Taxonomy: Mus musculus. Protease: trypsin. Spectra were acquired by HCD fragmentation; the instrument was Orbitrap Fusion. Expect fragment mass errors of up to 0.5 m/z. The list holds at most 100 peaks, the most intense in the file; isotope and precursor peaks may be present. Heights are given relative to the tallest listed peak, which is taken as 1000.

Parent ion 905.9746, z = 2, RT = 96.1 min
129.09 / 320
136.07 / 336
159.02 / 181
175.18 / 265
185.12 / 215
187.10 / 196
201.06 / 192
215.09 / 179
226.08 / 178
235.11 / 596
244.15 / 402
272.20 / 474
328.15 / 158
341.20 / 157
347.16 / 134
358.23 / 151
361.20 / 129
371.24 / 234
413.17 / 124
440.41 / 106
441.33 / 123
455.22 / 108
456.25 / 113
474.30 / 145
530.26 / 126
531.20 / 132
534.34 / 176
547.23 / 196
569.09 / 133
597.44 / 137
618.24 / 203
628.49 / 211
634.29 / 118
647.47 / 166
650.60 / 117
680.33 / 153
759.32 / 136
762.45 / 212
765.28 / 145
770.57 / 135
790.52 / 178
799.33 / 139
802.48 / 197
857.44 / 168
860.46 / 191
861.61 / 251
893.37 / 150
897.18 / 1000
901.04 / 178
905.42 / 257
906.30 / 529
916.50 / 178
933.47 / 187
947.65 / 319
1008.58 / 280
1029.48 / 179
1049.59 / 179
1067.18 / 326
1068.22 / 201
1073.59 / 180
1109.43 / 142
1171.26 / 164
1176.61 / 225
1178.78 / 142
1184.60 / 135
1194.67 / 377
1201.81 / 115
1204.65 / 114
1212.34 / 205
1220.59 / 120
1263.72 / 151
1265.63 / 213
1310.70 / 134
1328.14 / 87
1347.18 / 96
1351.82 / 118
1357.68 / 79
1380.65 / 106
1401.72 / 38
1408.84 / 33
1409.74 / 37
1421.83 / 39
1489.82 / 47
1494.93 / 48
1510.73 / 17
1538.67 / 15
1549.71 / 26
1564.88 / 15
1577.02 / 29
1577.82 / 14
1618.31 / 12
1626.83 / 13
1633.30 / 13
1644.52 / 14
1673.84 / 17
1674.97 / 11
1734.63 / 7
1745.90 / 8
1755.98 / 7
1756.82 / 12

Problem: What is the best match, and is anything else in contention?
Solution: HPSIIFIDELDALCPK
Confidence: 99%

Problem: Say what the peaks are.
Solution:
y2	244.15
y3	347.16
y5	531.20
y7	759.32
y11	1263.72
y13	1489.82
y14	1577.02
b2	235.11
b12	1351.82
y1-18	129.09
y2-18	226.08
b5-18	530.26
b7-18	790.52
b14-18	1549.71
parent-18(2+)	897.18

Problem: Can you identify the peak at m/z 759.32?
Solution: The identity of the m/z 759.32 peak is y7: the last 7 residues (LDALCPK), charge 1+.

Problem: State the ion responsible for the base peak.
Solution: Peak m/z 897.18 -> parent-18(2+): the whole peptide after loss of water.

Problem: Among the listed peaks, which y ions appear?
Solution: y2, y3, y5, y7, y11, y13 and y14.

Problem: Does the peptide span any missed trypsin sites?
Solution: It has none.